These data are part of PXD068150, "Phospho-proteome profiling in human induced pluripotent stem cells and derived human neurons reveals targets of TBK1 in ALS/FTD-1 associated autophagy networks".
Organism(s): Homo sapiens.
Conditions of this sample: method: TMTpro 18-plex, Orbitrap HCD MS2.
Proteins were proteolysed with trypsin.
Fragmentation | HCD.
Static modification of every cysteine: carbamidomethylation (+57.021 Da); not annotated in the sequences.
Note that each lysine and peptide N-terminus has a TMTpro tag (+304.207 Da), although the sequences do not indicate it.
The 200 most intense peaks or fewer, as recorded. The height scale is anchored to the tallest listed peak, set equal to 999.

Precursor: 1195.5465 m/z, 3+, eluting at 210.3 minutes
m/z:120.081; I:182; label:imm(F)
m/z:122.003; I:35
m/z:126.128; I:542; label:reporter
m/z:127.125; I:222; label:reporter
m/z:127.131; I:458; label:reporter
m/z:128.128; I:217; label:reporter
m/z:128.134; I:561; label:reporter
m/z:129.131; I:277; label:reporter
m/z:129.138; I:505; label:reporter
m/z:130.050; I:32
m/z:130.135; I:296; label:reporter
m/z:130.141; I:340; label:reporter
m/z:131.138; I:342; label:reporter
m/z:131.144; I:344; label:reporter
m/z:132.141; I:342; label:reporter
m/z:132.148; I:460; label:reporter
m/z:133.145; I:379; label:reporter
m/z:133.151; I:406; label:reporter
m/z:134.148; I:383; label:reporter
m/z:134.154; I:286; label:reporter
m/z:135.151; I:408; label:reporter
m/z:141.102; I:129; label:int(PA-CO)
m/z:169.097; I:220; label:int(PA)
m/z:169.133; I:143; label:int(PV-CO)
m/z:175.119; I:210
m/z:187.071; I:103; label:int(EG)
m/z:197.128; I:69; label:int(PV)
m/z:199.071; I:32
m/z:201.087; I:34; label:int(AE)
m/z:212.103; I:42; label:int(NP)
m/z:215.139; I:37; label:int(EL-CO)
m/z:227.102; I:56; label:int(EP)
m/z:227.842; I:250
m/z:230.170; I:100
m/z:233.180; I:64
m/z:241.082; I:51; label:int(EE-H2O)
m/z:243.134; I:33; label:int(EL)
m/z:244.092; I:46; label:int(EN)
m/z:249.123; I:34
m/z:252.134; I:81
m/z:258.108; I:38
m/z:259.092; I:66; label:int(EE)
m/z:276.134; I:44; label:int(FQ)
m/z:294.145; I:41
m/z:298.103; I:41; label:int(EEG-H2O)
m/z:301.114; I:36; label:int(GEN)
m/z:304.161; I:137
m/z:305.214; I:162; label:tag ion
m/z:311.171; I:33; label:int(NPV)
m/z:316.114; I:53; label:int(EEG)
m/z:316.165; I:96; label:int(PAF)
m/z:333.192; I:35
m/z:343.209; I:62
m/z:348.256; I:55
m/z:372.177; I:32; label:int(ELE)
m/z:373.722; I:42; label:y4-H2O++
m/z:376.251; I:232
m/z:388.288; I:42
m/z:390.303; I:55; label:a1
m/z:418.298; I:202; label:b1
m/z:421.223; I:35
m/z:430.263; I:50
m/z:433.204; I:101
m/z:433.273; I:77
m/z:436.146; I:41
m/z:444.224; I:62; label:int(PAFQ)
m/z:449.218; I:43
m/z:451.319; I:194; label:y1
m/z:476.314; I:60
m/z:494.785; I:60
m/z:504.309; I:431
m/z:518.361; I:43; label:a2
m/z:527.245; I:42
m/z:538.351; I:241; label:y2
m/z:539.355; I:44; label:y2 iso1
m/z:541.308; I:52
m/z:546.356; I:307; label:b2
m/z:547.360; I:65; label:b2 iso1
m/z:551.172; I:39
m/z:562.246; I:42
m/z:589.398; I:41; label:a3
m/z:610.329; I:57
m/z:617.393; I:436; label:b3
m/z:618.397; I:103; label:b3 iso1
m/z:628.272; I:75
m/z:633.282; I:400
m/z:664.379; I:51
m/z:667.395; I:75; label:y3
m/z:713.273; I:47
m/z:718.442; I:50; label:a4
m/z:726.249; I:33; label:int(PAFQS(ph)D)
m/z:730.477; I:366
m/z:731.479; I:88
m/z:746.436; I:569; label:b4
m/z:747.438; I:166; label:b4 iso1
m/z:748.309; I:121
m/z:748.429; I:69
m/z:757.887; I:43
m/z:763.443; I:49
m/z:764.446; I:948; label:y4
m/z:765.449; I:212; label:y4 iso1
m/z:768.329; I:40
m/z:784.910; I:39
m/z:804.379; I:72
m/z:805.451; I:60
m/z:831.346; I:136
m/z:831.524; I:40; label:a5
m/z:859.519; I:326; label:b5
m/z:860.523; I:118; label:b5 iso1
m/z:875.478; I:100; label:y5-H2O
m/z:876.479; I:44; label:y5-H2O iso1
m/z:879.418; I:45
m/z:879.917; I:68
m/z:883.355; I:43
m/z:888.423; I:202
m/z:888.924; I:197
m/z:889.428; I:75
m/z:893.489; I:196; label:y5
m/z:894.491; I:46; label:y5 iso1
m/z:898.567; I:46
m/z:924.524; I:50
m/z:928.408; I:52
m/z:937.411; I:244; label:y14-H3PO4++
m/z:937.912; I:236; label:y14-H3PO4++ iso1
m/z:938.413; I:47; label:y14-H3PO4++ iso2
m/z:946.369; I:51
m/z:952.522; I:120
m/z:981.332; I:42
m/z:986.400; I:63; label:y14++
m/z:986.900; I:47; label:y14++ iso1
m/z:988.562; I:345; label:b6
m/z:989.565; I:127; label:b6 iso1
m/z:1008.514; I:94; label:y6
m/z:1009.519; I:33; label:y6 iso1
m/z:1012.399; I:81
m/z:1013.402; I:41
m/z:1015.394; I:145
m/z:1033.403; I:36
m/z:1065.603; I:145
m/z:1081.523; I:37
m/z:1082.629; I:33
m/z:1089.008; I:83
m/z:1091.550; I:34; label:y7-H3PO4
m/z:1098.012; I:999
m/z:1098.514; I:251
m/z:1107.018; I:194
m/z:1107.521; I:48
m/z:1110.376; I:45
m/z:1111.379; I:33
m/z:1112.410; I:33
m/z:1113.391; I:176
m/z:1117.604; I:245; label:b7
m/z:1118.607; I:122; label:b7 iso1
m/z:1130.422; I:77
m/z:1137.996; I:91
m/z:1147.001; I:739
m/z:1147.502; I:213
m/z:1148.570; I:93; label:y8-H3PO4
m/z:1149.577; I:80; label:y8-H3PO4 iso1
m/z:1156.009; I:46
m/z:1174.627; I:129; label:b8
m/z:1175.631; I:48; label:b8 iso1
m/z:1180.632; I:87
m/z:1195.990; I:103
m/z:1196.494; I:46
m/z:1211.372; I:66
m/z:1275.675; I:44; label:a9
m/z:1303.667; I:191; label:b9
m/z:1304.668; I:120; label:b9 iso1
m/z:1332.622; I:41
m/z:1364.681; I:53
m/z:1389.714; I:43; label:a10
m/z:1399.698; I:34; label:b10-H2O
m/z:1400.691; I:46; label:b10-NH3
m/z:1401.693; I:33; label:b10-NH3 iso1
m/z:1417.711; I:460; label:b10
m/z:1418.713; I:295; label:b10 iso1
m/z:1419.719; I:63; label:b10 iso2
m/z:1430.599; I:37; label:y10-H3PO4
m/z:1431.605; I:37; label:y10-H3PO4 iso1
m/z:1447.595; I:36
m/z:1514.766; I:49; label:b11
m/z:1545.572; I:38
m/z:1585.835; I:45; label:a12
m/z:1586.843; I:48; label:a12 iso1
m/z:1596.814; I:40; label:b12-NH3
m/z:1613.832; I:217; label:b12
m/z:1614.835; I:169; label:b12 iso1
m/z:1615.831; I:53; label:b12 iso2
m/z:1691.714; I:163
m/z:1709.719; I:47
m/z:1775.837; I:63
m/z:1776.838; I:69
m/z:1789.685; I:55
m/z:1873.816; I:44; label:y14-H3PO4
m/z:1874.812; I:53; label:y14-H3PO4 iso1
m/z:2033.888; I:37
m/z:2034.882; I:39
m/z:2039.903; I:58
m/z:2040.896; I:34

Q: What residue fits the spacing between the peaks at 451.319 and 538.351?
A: The interval measures 87.032 and matches serine (S), residue mass 87.032.

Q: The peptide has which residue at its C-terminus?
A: Lysine, i.e. K.

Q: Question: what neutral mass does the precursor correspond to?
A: The neutral mass is 3583.618 Da, from (m/z − 1.00728) × 3.

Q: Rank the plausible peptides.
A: LQAELEEGENPVPAFQS(ph)DGT(ph)DEPESK, probability 0.99

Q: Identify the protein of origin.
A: Nonsense-mediated mRNA decay factor SMG5 (SMG5, Q9UPR3), residues 399 to 424.